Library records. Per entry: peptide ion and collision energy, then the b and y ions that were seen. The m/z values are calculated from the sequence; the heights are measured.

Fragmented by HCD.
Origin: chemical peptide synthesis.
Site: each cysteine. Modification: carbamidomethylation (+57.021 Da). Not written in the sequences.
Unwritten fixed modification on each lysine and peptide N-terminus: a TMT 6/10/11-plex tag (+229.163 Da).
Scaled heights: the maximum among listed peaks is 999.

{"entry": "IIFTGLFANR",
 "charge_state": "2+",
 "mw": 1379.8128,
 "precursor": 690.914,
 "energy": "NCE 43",
 "data": [[175.119, 729, "y1"], [289.162, 120, "y2"], [343.254, 999, "b1"], [360.199, 90, "y3"], [456.338, 500, "b2"], [507.267, 100, "y4"], [603.407, 230, "b3"], [620.352, 40, "y5"], [677.373, 110, "y6"], [704.454, 160, "b4"], [761.476, 759, "b5"], [778.421, 180, "y7"], [874.560, 410, "b6"], [925.489, 340, "y8"], [1021.628, 80, "b7"], [1038.573, 440, "y9"], [1092.666, 30, "b8"]]}

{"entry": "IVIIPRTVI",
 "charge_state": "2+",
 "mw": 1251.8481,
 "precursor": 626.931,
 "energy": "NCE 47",
 "data": [[132.102, 20, "y1"], [231.170, 90, "y2"], [343.254, 559, "b1"], [442.323, 899, "b2"], [461.326, 90, "b6^2+"], [488.319, 30, "y4"], [555.407, 999, "b3"], [561.384, 10, "b8^2+"], [585.372, 280, "y5"], [668.491, 370, "b4"], [698.456, 120, "y6"], [765.544, 20, "b5"], [811.540, 80, "y7"], [910.608, 160, "y8"]]}

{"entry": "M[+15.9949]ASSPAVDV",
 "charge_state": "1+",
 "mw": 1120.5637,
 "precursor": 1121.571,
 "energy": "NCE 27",
 "data": [[377.206, 230, "b1"], [448.243, 180, "b2"], [500.271, 190, "y5"], [535.275, 300, "b3"], [587.304, 40, "y6"], [622.307, 999, "b4"], [745.373, 20, "y8"], [790.397, 310, "b6"], [889.465, 619, "b7"], [1004.492, 639, "b8"]]}